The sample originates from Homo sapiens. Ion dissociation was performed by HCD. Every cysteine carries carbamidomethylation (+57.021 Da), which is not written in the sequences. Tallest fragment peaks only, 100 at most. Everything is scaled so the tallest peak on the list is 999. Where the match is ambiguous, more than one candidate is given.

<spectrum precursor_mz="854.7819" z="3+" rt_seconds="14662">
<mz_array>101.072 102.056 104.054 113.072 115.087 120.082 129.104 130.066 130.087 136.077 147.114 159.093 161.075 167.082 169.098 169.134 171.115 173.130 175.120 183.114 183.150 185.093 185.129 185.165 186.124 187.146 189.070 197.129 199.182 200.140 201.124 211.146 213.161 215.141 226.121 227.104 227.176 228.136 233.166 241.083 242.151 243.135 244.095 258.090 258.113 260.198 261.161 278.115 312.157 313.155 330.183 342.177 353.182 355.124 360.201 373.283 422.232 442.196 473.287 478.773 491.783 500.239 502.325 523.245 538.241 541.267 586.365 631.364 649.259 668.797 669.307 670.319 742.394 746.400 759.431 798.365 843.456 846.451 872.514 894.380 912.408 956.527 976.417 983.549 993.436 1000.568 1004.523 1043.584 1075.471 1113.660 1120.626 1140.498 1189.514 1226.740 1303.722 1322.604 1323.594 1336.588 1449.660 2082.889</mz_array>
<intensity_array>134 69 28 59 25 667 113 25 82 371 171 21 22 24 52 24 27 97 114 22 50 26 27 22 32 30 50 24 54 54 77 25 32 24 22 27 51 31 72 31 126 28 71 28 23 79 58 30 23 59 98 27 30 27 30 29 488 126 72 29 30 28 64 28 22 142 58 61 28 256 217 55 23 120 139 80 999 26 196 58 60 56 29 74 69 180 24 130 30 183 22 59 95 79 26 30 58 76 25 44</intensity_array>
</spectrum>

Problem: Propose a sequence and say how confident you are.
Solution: {"PSQEVQENYNFLLQLQEELLK": "99%"}

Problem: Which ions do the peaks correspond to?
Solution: imm Q at 101.072, imm E at 102.056, imm F at 120.082, y(1)-H2O at 129.104, y(1)-NH3 at 130.087, imm Y at 136.077, y(1) at 147.114, b(2)-H2O at 167.082, b(2) at 185.093, y(3)^2 at 187.146, internal-LL-CO at 199.182, internal-VQ-CO at 200.140, internal-EL-CO at 215.141, internal-LL at 227.176, internal-VQ at 228.136, internal-FL-CO at 233.166, internal-LQ at 242.151, internal-EL at 243.135, internal-EN at 244.095, y(2) at 260.198, internal-FL at 261.161, internal-NY at 278.115, b(3) at 313.155, y(3) at 373.283, b(4) at 442.196, y(8)-H2O^2 at 491.783, internal-LQEE at 500.239, y(4) at 502.325, b(5)-H2O at 523.245, b(5) at 541.267, y(5) at 631.364, y(6)-NH3 at 742.394, y(6) at 759.431, b(7) at 798.365, y(7) at 872.514, b(8) at 912.408, y(8)-NH3 at 983.549, y(8) at 1000.568, b(9) at 1075.471, y(9) at 1113.660, b(10) at 1189.514, y(10) at 1226.740, b(11) at 1336.588, b(12) at 1449.660

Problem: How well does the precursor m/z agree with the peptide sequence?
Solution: The error is +8.8 ppm relative to the theoretical m/z of 854.7744.

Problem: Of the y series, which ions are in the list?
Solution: y1, y2, y3, y4, y5, y6, y7, y8, y9 and y10.

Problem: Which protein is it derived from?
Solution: FACT complex subunit SPT16 (SUPT16H, Q9Y5B9), residues 294 to 314.